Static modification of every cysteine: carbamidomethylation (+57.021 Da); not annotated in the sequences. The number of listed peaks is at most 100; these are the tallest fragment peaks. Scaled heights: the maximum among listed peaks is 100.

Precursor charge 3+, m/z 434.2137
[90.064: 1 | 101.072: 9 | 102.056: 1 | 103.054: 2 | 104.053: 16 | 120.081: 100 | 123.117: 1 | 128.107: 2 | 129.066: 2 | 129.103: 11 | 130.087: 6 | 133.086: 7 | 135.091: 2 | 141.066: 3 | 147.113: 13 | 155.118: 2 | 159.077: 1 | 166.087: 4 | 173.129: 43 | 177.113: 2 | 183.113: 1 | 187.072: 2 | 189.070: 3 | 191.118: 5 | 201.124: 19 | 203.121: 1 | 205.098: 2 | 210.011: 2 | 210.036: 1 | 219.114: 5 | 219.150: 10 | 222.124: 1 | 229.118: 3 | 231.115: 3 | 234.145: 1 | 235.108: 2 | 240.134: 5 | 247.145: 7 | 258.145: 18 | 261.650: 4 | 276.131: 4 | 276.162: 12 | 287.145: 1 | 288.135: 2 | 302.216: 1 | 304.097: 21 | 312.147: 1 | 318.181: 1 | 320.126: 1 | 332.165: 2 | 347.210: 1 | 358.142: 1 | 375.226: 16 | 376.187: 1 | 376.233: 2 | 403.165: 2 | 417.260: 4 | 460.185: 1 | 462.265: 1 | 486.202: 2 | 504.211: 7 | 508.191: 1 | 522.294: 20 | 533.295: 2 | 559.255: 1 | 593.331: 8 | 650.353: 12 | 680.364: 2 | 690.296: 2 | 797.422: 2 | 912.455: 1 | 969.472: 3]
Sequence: no confident match
Measured neutral mass: 1299.619 Da

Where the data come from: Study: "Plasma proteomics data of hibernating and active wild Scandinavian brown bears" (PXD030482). The material is from Ursus arctos arctos. Recorded for this sample: material: blood plasma (EDTA); extract: 50K MWCO filter permeate. The enzyme used for digestion was trypsin. The measurements used Q Exactive HF as the mass spectrometer and HCD for fragmentation.